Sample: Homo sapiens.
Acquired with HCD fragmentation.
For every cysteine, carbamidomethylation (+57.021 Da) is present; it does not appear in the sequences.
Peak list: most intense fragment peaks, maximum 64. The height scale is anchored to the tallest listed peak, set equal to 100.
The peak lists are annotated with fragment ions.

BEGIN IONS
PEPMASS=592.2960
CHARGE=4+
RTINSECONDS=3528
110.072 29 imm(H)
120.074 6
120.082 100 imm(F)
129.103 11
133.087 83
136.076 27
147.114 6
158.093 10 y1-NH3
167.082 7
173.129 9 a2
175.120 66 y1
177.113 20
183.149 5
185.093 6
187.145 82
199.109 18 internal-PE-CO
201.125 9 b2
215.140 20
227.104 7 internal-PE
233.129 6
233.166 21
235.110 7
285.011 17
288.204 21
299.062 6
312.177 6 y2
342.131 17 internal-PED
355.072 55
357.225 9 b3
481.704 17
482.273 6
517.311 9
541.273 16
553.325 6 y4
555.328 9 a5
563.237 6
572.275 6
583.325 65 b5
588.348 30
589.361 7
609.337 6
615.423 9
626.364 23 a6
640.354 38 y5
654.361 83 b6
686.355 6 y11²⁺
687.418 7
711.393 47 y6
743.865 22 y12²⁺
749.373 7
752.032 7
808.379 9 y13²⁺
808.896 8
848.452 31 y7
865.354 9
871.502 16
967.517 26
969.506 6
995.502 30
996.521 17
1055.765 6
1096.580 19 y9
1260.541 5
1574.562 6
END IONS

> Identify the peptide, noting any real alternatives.
LSRPEAPEDFQTFHASLQHR (0.99)

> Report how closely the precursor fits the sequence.
m/z (calc) = 592.2964; error = -0.6 ppm.

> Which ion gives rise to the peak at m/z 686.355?
Ion: y11²⁺. m/z: 686.355. Corresponds to the last 11 residues (FQTFHASLQHR), charge 2+.

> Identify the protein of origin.
Archaemetzincin-1 (AMZ1, Q400G9), residues 68 to 87.